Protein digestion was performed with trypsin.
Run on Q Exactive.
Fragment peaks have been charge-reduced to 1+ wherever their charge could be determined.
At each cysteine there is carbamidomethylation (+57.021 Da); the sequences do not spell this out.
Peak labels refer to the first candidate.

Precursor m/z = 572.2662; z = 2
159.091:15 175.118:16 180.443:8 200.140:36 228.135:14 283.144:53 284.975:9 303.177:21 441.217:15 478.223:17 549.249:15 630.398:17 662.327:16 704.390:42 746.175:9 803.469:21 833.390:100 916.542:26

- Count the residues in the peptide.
  Residues: 10.

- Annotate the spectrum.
  - y1 +R, 175.118
- y3 +AG, 303.177
- y5 +MD, 549.249
- y6 +L, 662.327
- y8 +GN, 833.390
- a2, 283.144
- int NL-CO, 200.140
- int NL, 228.135

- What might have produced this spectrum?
  YFGNLMDAGR (prob. 0.99)

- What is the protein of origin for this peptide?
  phosphoglucomutase (alpha-D-glucose-1,6-bisphosphate-dependent) (pgm-1, Q21742), residues 367 to 376.